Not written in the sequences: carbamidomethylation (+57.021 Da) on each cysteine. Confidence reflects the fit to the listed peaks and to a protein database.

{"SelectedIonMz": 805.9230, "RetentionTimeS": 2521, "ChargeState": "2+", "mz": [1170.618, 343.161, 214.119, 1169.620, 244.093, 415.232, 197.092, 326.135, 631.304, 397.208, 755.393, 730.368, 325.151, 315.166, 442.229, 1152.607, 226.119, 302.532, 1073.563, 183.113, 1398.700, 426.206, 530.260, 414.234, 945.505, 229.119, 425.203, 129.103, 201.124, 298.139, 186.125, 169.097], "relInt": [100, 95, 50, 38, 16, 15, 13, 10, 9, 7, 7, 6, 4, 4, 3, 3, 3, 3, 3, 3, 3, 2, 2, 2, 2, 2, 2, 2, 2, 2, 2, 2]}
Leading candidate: VNEVPGATIVTDGPNK
Match confidence: 0.90
PTMs: none | Chemical formula: C69H115N19O25 | Monoisotopic mass: 1609.8312 Da | Precursor error: +0.2 ppm | Intensity explained: 69% | Cleavages seen: 7 of 15 | From protein: Fibronectin type III (MLI01_16140, A0A4Y4B7G3) | Measured neutral mass: 1609.831 Da
What each peak is:
129.10	y1-18
183.11	int(VT-18)
186.13	a2
197.09	b2-17
201.12	int(VT)
214.12	b2
226.12	int(PGA)
229.12	int(EV)
244.09	int(NE)
315.17	a3
325.15	b3-18
326.14	b3-17
343.16	b3
414.23	a4
415.23	y4
425.20	b4-17
442.23	b4
530.26	y5
631.30	y6
730.37	y7
1152.61	y12-17
1169.62	y12

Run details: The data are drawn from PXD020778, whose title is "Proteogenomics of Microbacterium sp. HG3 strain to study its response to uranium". The sample originates from Microbacterium sp. Recorded for this sample: strain: HG3. The digestion used trypsin. Spectrometer: Q Exactive HF.